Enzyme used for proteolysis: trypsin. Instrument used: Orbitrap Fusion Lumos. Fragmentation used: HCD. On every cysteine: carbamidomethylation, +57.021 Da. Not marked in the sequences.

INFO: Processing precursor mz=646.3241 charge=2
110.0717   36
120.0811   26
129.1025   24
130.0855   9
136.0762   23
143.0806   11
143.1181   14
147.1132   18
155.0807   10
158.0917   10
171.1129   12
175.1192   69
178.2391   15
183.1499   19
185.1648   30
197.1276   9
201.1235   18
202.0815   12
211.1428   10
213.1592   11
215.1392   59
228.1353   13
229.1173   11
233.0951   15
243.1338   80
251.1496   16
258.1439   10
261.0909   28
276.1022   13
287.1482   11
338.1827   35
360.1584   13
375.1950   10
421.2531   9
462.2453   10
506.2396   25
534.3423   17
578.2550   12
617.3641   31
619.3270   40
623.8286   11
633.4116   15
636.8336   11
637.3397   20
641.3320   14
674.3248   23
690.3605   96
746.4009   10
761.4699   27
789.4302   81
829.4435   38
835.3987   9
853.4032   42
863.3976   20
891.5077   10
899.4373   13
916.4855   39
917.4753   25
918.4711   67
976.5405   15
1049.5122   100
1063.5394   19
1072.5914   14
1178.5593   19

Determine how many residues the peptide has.
It contains 11 residues.

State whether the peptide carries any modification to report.
The answer is no.

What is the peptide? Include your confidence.
LEMEVALMAER (prob. 99%)

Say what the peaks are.
143.12 internal VA-CO, 158.09 y1-NH3, 171.11 internal VA, 175.12 y1, 201.12 internal EV-CO, 215.14 a2, 229.12 internal EV, 233.10 internal EM-CO, 243.13 b2, 261.09 internal EM, 360.16 internal MEV, 375.20 y3, 506.24 y4, 619.33 y5, 690.36 y6, 789.43 y7, 899.44 b8-H2O, 918.47 y8, 1049.51 y9, 1178.56 y10
Probably co-isolated: IHGILVQLPLPDHIDEK, charge 3, m/z 646.36; its peaks: 147.11 y1, 251.15 b2, 421.25 b4, 534.34 b5, 633.41 b6, 761.47 b7, 853.40 y7, 1063.54 y9